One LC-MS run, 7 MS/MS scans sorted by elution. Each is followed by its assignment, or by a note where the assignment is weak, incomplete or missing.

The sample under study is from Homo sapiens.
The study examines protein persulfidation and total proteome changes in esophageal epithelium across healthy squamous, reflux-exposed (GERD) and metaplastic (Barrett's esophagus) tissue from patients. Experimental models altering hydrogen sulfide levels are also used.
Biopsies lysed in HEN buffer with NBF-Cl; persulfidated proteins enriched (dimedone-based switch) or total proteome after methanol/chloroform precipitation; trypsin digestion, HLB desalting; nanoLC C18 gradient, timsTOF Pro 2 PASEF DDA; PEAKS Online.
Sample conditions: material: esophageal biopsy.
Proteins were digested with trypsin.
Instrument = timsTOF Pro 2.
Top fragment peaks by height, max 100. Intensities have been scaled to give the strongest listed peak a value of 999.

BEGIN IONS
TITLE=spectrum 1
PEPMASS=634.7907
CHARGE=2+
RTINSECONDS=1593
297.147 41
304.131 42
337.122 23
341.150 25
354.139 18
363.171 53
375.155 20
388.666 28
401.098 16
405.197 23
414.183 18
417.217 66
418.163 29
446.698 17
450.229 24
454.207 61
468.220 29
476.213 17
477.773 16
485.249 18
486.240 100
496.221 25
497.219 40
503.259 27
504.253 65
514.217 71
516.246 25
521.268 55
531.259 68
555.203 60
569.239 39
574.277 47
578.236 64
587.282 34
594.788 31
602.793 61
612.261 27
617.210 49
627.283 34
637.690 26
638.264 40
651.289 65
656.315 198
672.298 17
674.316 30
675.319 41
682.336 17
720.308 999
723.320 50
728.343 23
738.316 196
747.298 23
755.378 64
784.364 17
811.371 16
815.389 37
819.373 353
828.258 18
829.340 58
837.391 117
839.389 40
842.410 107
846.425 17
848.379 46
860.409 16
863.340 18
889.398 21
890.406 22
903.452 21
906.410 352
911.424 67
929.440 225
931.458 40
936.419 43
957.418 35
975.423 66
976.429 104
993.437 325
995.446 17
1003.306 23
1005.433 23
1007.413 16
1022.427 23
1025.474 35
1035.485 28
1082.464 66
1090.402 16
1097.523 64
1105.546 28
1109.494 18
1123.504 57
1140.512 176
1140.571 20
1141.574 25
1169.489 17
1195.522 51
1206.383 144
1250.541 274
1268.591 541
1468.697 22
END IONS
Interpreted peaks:
417.217 → y5
504.253 → y6 +S
651.289 → y7 +M[Oxidation]
720.308 → y8 +S[Dehydrated]
819.373 → y9 +V
906.410 → y10 +S
993.437 → y11 +S
497.219 → y11++
1140.512 → y12 +F
363.171 → b4
486.240 → y6-H2O
656.315 → y8-CH4SO
755.378 → y9-CH4SO
842.410 → y10-CH4SO
889.398 → y10-NH3
929.440 → y11-CH4SO
975.423 → y11-H2O
976.429 → y11-NH3
1123.504 → y12-NH3
531.259 → b6-H2O
890.406 → y10-NH3 iso1
Rank 1: GAFSSVS[Dehydrated]M[Oxidation]SGGAGR
Reliability: likely, 75%
Not ruled out: GAFSS[Dehydrated]VSM[Oxidation]SGGAGR - unlikely, 15%
Observed mass: 1267.567 Da

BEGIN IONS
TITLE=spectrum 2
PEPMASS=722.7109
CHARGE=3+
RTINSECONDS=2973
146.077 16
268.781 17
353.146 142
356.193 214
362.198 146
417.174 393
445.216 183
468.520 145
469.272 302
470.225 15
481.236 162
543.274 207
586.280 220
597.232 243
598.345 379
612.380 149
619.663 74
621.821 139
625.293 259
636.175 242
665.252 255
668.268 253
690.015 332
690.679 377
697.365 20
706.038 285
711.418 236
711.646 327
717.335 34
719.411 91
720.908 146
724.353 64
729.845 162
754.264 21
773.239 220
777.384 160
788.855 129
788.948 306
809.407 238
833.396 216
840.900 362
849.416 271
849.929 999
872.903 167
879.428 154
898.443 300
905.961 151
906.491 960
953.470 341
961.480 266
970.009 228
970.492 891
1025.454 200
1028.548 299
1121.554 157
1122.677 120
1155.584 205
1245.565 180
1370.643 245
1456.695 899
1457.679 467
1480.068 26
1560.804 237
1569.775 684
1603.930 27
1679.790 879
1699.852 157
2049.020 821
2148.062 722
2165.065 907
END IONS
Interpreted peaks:
362.198 → y3 +NTK
1155.584 → y10
1456.695 → y13 +SVD
1569.775 → y14 +I
849.416 → y15++ +Q
905.961 → y16++ +L
970.009 → y17++ +Q
356.193 → b3 +VQQ
469.272 → b4 +L
1679.790 → y15-H2O
840.900 → y15-NH3++
961.480 → y17-NH3++
2049.020 → y18-H2O
Rank 1: VQQLQISVDQHGDN[Deamidated]LKNTK
Reliability: unlikely, 20%
Not ruled out: VQQLQISVDQ[Deamidated]HGDNLKNTK - unlikely, 15%
Observed mass: 2165.111 Da

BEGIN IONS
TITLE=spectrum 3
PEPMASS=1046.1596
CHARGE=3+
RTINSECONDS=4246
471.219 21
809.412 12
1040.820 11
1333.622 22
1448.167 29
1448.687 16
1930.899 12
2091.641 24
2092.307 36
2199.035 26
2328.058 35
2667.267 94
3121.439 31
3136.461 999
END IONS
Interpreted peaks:
2199.035 → y17
2328.058 → y18 +E
1333.622 → y21++ +PQL
1448.167 → y23++ +ND
471.219 → b4
809.412 → b7 +PQL
1448.687 → y11-H2O
3136.461 → parent
Rank 1: LQNDPQLEAEYQQLQE[Methyl]DHQRQDQLR
Reliability: unlikely, 10%
Not ruled out: LQNDPQLEAEYQQLQEDHQR[Methyl]QDQLR - unlikely, 10%; LQNDPQLEAEYQQLQED[Methyl]HQRQDQLR - unlikely, 5%; LQNDPQLEAEYQQLQEDHQRQD[Methyl]QLR - unlikely, 5%
Observed mass: 3135.457 Da

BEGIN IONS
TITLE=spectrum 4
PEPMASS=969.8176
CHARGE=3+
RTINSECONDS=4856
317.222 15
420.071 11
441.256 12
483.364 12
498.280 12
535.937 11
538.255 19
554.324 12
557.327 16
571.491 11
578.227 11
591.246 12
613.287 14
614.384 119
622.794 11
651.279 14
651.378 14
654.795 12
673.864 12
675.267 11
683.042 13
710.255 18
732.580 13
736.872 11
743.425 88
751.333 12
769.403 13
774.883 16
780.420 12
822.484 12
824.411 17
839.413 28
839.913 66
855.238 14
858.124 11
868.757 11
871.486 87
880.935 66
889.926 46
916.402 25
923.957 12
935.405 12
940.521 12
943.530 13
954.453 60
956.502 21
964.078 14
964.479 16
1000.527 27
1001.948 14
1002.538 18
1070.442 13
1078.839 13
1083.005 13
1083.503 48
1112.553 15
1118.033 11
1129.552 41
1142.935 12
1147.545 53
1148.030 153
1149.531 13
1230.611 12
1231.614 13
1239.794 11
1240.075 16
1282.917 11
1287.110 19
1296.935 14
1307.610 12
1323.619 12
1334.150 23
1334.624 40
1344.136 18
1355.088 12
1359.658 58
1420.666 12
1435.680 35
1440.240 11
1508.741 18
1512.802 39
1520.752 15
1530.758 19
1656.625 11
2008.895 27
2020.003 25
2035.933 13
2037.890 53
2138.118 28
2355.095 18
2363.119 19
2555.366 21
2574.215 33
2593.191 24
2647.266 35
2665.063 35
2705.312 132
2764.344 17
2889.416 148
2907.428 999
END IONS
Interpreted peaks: nothing assigned
Rank 1: not identified
Observed mass: 2906.431 Da

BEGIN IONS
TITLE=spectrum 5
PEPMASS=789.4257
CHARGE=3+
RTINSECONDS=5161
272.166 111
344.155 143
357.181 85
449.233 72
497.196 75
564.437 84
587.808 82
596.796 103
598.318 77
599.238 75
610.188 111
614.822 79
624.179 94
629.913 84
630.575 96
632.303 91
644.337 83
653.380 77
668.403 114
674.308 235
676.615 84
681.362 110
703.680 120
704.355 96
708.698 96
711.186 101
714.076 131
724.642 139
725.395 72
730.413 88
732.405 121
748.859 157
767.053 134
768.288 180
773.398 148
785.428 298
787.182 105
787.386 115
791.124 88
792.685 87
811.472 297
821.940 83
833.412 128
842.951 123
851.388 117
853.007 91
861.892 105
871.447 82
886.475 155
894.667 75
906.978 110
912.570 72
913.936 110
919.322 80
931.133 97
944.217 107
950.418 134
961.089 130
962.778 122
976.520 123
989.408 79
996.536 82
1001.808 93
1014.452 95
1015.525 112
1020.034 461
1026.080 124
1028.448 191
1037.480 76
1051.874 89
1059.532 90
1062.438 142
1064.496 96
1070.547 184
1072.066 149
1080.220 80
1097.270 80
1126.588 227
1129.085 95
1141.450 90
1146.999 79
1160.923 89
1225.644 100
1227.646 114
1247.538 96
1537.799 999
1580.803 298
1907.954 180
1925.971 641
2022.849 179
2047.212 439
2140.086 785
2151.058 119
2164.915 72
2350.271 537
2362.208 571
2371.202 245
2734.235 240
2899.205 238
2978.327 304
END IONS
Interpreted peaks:
644.337 → y5
886.475 → y7 +EL
1015.525 → y8 +E
1225.644 → y10 +PI
1925.971 → y15
1020.034 → y16++ +I
2140.086 → y17 +T
1070.547 → y17++
811.472 → b7
1537.799 → y12-H2O
1907.954 → y15-H2O
732.405 → b12-NH3++
Rank 1: LITINQQW[Oxidation]KPIEELQNVQR
Reliability: possible, 40%
Not ruled out: none
Observed mass: 2365.255 Da

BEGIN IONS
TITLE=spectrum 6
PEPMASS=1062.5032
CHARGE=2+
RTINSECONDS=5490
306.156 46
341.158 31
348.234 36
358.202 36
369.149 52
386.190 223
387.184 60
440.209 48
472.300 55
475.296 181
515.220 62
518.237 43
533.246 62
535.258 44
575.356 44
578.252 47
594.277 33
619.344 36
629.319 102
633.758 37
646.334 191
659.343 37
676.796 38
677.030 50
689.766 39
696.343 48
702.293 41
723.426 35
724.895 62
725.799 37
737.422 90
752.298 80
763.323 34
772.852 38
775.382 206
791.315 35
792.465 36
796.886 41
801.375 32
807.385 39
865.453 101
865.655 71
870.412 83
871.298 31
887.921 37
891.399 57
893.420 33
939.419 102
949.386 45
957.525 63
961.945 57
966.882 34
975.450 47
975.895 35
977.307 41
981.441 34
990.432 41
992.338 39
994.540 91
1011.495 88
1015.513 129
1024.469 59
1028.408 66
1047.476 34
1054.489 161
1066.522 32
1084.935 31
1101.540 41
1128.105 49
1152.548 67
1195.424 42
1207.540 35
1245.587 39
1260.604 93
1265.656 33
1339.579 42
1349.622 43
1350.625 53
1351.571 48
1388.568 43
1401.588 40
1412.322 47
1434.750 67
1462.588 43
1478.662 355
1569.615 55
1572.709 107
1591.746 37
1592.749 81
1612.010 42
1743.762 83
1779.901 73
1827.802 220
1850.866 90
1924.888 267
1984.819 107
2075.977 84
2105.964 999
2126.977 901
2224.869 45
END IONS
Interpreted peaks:
475.296 → y4
737.422 → y6 +YV
994.540 → y8 +QE
1349.622 → y11 +N[Ammonia-loss]EE
1478.662 → y12 +E
1591.746 → y13 +I
1924.888 → y15 +WF
386.190 → b3 +QAW
533.246 → b4 +F
646.334 → b5 +I
775.382 → b6 +E
369.149 → b3-NH3
629.319 → b5-NH3
1350.625 → y11 iso1
Rank 1: QAWFIEN[Ammonia-loss]EEQEYVQTVK
Reliability: possible, 55%
Not ruled out: QAWFIENEEQ[Ammonia-loss]EYVQTVK - unlikely, 10%
Observed mass: 2122.992 Da

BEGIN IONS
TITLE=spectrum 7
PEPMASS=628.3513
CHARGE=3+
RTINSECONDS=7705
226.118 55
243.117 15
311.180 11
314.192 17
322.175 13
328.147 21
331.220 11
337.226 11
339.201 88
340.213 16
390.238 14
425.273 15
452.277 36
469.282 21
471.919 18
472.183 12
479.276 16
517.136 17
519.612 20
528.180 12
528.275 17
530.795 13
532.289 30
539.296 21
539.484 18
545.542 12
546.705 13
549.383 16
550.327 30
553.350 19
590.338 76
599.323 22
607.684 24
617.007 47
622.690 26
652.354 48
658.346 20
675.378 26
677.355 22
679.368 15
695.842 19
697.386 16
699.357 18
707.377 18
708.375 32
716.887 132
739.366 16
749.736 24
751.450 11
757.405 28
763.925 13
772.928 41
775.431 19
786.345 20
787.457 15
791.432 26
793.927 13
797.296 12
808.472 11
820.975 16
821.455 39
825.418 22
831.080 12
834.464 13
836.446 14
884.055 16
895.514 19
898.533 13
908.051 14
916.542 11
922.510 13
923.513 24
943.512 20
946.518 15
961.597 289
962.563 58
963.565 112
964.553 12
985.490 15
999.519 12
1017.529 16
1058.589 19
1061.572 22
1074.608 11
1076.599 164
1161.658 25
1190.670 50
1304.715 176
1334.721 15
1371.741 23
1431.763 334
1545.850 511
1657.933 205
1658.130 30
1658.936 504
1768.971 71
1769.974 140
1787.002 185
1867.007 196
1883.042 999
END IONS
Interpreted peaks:
331.220 → y2 +RR
652.354 → y11++
1431.763 → y12 +Q
772.928 → y13++ +L
1657.933 → y14 +L
226.118 → b2 +PQ
339.201 → b3 +L
922.510 → b8
1334.721 → b12
314.192 → y2-NH3
532.289 → y4-NH3
707.377 → y12-H2O++
763.925 → y13-H2O++
1768.971 → y15-NH3
322.175 → b3-NH3
677.355 → b6-NH3
1883.042 → parent
1769.974 → y15-NH3 iso1
Rank 1: PQLLQNIN[Deamidated]GIIEAFRR
Reliability: unlikely, 35%
Not ruled out: none
Observed mass: 1882.032 Da